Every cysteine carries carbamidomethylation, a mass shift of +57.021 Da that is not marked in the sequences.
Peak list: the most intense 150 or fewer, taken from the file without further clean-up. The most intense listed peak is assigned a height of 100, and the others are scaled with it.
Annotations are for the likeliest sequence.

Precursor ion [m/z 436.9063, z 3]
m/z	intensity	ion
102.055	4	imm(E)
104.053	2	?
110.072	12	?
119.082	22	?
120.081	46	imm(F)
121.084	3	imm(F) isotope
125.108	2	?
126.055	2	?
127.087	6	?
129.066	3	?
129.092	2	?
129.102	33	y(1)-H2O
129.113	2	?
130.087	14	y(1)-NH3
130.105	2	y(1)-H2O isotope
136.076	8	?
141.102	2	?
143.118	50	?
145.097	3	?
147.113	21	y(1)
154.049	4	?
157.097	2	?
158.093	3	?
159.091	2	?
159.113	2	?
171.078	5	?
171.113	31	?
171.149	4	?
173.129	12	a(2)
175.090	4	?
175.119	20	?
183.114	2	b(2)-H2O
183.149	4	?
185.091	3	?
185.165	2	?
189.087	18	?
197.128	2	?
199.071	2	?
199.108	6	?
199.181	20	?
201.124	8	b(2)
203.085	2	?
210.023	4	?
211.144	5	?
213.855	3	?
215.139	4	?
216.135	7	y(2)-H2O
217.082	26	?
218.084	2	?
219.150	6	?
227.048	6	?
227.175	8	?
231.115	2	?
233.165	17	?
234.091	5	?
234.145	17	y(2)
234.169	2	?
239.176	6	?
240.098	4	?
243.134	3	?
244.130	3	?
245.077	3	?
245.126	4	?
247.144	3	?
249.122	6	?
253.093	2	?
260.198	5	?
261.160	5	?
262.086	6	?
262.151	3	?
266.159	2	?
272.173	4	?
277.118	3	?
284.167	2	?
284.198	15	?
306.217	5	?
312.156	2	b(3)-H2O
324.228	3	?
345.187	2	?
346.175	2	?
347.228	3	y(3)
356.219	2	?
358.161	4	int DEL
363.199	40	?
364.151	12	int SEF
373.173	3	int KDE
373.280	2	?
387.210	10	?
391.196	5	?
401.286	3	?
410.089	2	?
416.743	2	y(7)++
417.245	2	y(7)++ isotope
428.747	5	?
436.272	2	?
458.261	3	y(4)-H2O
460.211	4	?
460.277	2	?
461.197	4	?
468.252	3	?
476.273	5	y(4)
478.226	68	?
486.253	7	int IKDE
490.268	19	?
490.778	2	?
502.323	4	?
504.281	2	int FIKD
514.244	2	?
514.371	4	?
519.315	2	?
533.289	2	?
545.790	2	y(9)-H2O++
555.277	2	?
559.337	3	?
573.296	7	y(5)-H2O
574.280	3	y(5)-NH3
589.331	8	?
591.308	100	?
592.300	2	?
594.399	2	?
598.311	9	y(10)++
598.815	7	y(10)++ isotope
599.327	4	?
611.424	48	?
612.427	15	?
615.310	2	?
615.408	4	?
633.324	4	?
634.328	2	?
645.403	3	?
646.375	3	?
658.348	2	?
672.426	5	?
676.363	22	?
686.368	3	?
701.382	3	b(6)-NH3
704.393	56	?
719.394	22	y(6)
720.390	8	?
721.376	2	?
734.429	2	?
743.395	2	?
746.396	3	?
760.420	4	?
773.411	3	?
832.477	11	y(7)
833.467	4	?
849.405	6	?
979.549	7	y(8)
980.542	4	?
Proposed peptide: LSEFIKDELSK
How sure: high
Modified residues: none | Elemental formula: C59H97N13O20 | Mass error: -0.2 ppm | Share of listed intensity explained: 23% | Bonds covered: 9 of 10 | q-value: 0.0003 | Protein match: Complement component 1 Q subcomponent-binding protein, mitochondrial (DPMN_009224, A0A9D4MZ78) | Residues: 35-45 | Order not fixed by the main ion series: K6-D7

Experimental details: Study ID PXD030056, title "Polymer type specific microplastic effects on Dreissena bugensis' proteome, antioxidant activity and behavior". Material from Dreissena rostriformis bugensis was analysed. Conditions of this sample: material: digestive gland. Digest: trypsin. The measurements were made on Q Exactive HF-X.